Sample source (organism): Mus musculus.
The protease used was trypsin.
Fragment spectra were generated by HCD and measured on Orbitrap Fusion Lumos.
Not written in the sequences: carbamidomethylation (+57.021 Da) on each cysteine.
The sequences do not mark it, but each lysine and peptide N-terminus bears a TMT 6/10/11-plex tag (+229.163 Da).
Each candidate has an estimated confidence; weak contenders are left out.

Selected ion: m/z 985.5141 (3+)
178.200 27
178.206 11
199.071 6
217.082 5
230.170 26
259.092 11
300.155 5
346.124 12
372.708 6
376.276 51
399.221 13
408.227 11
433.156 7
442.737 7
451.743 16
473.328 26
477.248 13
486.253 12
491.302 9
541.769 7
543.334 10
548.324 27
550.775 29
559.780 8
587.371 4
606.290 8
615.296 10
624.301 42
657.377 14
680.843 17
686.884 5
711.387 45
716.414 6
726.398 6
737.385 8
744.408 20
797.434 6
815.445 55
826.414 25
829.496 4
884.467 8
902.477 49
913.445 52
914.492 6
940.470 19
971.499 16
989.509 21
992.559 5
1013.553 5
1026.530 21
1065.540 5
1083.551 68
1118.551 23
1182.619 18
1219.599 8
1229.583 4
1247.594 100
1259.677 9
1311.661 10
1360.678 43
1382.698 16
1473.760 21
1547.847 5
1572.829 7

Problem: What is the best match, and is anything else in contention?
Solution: LAENSASSEELLVAEVGISDYGDK, probability 0.99

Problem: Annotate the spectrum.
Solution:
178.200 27 unassigned
178.206 11 unassigned
199.071 6 int. SE-H2O
217.082 5 int. SE
230.170 26 intact tag
259.092 11 int. EE
300.155 5 int. VAE
346.124 12 int. SEE
372.708 6 unassigned
376.276 51 y1
399.221 13 int. VAEV
408.227 11 unassigned
433.156 7 int. SSEE
442.737 7 unassigned
451.743 16 unassigned
473.328 26 unassigned
477.248 13 unassigned
486.253 12 unassigned
491.302 9 y2
541.769 7 unassigned
543.334 10 b3
548.324 27 y3
550.775 29 unassigned
559.780 8 unassigned
587.371 4 unassigned
606.290 8 unassigned
615.296 10 unassigned
624.301 42 unassigned
657.377 14 b4
680.843 17 unassigned
686.884 5 unassigned
711.387 45 y4
716.414 6 a5
726.398 6 b5-H2O
737.385 8 unassigned
744.408 20 b5
797.434 6 b6-H2O
815.445 55 b6
826.414 25 y5
829.496 4 unassigned
884.467 8 b7-H2O
902.477 49 b7
913.445 52 y6
914.492 6 unassigned
940.470 19 unassigned
971.499 16 b8-H2O
989.509 21 b8
992.559 5 unassigned
1013.553 5 unassigned
1026.530 21 y7
1065.540 5 y8-H2O
1083.551 68 y8
1118.551 23 b9
1182.619 18 y9
1219.599 8 a10
1229.583 4 b10-H2O
1247.594 100 b10
1259.677 9 unassigned
1311.661 10 y10
1360.678 43 b11
1382.698 16 y11
1473.760 21 b12
1547.847 5 unassigned
1572.829 7 b13

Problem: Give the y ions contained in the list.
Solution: y1, y2, y3, y4, y5, y6, y7, y8, y9, y10 and y11.